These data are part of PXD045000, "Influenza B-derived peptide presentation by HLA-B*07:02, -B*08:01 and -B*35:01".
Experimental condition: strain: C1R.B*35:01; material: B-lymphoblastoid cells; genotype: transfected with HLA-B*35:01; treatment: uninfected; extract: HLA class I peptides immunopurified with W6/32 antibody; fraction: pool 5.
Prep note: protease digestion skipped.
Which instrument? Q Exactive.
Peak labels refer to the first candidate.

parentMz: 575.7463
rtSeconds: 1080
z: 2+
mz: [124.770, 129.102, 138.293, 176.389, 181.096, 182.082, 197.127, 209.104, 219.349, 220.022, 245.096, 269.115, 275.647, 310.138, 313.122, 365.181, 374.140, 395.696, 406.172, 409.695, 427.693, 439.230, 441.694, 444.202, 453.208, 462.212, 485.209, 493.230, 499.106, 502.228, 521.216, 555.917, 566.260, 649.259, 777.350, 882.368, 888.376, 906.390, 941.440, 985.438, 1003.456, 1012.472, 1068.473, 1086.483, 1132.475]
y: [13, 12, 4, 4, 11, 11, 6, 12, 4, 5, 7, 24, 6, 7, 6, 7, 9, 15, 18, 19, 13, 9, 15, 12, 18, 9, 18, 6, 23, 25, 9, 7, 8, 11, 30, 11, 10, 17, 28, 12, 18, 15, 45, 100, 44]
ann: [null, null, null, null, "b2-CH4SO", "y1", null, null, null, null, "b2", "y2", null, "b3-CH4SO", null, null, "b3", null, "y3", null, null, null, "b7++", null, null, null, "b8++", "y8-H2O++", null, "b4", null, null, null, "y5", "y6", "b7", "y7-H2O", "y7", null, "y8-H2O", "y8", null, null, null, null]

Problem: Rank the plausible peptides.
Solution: M[Oxidation]PEKNEHSY
Probability correct: 0.99

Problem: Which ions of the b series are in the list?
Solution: b2, b3, b4, b7 and b8.